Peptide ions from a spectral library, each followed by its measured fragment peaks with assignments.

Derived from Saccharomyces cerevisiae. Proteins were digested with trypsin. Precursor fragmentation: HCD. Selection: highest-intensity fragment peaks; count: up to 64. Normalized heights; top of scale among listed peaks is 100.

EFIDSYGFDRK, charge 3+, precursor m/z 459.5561
695.339|100.0
199.181|40.4
136.076|38.9 "Y immonium"
120.081|31.1 "F immonium"
808.421|25.7
175.120|17.8
110.072|15.4
532.274|14.9
556.857|14.7
288.205|13.5
417.249|13.0
102.055|12.4 "a1"
237.125|11.8
227.176|9.5
622.331|9.0 "y5"
612.821|8.8
791.425|7.8
500.312|6.9
486.212|6.8
225.100|6.6
579.327|6.3
104.053|6.1
282.120|6.0
147.113|5.4 "y1"
429.188|5.4
249.161|5.4
441.805|5.3
231.116|5.2
477.828|5.2
604.308|4.9
129.103|4.8 "y1-H2O"
130.087|4.4 "y1-NH3"
555.803|4.1
499.813|3.9
435.274|3.9
158.094|3.7
508.291|3.7
115.088|3.6
678.324|3.6
673.405|3.5
618.312|3.2
249.124|3.2 "a2"
204.137|3.1
672.411|3.0
408.143|2.9
223.110|2.8
468.206|2.8
401.195|2.7
271.178|2.6
494.236|2.6 "y8^2"
130.051|2.5
556.359|2.3
265.120|2.3
203.086|2.3
175.091|2.3
101.071|2.3
671.413|2.2
201.124|2.2
120.092|2.2
443.272|2.1
677.339|2.1
234.100|2.1
785.409|2.1 "y6"
303.217|2.1 "y2"
Assignment confidence: very high

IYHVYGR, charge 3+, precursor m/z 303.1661
111.117|100.0
199.170|23.0
495.279|7.3 "b4-H2O"
110.072|6.1 "H immonium"
494.275|6.1 "y4"
316.674|5.8
113.060|5.4
136.077|3.8 "Y immonium"
301.132|3.8
395.206|3.6 "y3"
316.172|3.6 "y5^2"
188.015|3.6
206.025|2.8
244.088|2.1
273.136|2.0
114.092|1.9
166.062|1.7
175.120|1.7 "y1"
398.206|1.6
111.109|1.5
284.103|1.5
209.142|1.5
160.020|1.4
232.141|1.3 "y2"
262.100|1.3
244.883|1.1
208.883|1.1
Assignment confidence: very high

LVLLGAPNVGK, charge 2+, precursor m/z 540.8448
136.076|100.0
120.081|93.7
213.161|92.7 "b2"
185.166|87.4 "a2"
642.360|70.7 "y7"
514.300|69.5 "y5"
755.445|46.7 "y8"
129.102|46.7 "y1-H2O"
110.072|45.4
147.113|34.3 "y1"
868.528|33.3 "y9"
199.182|32.7
183.151|27.1
311.173|25.8 "int PNV"
326.245|23.9 "b3"
662.367|21.5
159.092|20.9
101.071|20.4
102.056|18.5
534.272|17.0
212.103|16.6
130.087|16.3 "y1-NH3"
567.767|15.9
175.120|14.5
585.329|13.7
310.176|13.5
697.393|13.1
130.066|13.0
272.173|12.9
104.054|12.9
967.441|12.8
215.141|12.5
424.226|11.4
463.251|11.2
219.114|10.9
171.113|10.7
143.119|10.6
866.394|10.2
509.278|10.2
908.475|9.9
294.184|9.6
227.176|9.3
428.734|9.2
294.146|9.1
771.414|9.1
580.317|9.0
323.174|8.8
197.129|8.8
965.445|8.8
460.218|8.7
331.687|8.6
207.114|8.5
285.051|8.5
133.061|8.4
303.206|8.4 "y3"
286.141|8.3
328.116|8.3
199.072|8.0
660.288|8.0
472.260|7.8
763.373|7.7
226.084|7.7
622.352|7.6
214.123|7.5
Assignment confidence: very high

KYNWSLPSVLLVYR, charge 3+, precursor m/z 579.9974
173.129|100.0
120.081|78.5
357.067|77.9
550.337|64.7 "y4"
663.422|60.8 "y5"
356.072|57.0
958.497|54.0 "b8-H2O"
407.226|45.8
355.073|41.8
792.412|28.8 "b6"
201.125|28.6
221.086|28.1
149.046|27.6
175.120|26.8 "y1"
946.577|26.8 "y8"
437.254|24.1 "y3"
136.077|20.7 "Y immonium"
285.012|20.5
762.493|19.7 "y6"
129.103|18.8
167.082|18.5
130.066|18.3
849.530|17.8 "y7"
811.436|15.3
147.114|15.1
554.300|14.9
105.622|14.7
287.008|14.6
850.518|13.5
283.051|12.7
185.093|12.4
281.053|11.7
976.483|11.5 "b8"
301.063|11.1
1617.053|11.1
335.618|10.7
445.224|10.3
229.862|10.1
266.149|9.3
503.130|9.2
Assignment confidence: very high